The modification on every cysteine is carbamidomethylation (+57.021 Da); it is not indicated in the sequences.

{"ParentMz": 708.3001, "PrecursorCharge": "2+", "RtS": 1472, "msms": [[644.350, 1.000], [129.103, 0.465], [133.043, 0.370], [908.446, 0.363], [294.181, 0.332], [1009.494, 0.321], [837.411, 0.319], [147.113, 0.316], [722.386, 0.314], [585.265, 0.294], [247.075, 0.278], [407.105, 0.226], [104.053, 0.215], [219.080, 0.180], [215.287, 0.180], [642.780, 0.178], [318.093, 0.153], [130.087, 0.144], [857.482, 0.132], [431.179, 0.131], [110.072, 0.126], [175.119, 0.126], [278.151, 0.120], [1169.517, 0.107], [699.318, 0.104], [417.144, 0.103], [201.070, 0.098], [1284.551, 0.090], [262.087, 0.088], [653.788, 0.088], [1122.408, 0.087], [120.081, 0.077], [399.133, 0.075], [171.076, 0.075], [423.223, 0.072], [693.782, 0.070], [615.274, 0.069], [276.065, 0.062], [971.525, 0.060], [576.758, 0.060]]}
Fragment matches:
y1	147.11
y2	294.18
y3	423.22
y6	722.39
y7	837.41
y8	908.45
y9	1009.49
y10	1169.52
y10 2+	585.27
y11	1284.55
y11 2+	642.78
b2	247.08
b3	407.11
b10	1122.41
y1-H2O	129.10
y1-NH3	130.09
y10-NH3 2+	576.76
a2	219.08
int CT	262.09
int DC	276.07
immonium M	104.05
immonium F	120.08
immonium C(cam)	133.04
Sequences that fit:
- MDCTADGNKEFK: confident
Modifications: only the fixed ones | Precursor error: -0.0 ppm | Intensity explained: 65% | Cleavages seen: 9 of 11 | Taxon: Ectocarpus siliculosus

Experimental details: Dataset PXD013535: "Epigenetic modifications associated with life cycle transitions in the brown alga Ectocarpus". The sample under study is from Ectocarpus siliculosus. Sample details: strain: Ec32; material: histones from isolated nuclei; extract: acid-extracted histones, SDS-PAGE gel band, protease digest. Proteins were digested with trypsin. Acquisition: HCD on Q Exactive HF-X.